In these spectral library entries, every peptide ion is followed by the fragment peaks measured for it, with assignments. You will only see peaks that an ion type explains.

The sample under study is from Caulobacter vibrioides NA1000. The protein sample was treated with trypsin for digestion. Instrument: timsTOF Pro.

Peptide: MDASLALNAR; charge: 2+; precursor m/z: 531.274
360.194 16 y3
377.149 16 a4
405.145 13 b4
473.292 30 y4
518.218 12 b5
544.323 41 y5
657.414 38 y6
744.443 55 y7
815.464 100 y8
930.490 12 y9
Assignment confidence: 99%

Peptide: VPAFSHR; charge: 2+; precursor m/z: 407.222
312.179 4 y2
382.184 6 y3-NH3
399.210 14 y3
528.268 2 y4-H2O
529.256 6 y4-NH3
540.257 2 internal-PAFSH
546.278 61 y4
617.313 100 y5
714.368 46 y6
Assignment confidence: 99%

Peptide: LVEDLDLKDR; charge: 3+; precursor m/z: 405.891
245.076 21 internal-ED
290.145 12 y2
344.144 16 internal-VED
401.217 14 y3-NH3
418.243 11 y3
493.748 26 y8-NH3^2+
531.323 75 y4
646.356 100 y5
759.434 17 y6
874.454 7 y7
985.484 11 y8-H2O
Assignment confidence: 99%

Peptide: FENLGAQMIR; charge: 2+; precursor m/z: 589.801
249.123 14 a2
277.117 18 b2
288.202 4 y2
363.164 2 a3
391.159 30 b3
419.243 11 y3
476.249 5 a4
504.245 6 b4
530.276 2 y4-NH3
544.241 2 b5-NH3
547.299 15 y4
561.263 2 b5
580.794 2 p-H2O^2+
581.290 6 p-NH3^2+
618.339 11 y5
675.359 100 y6
788.443 25 y7
885.459 4 y8-NH3
902.485 49 y8
1031.530 6 y9
1178.592 5 p
Assignment confidence: 99%

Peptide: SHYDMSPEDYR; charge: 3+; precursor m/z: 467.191
321.158 52 y2-NH3
370.153 25 b3-H2O
388.159 14 b3
453.206 23 y3
503.192 56 b4
582.252 90 y4
634.239 16 b5
679.300 100 y5
Assignment confidence: 99%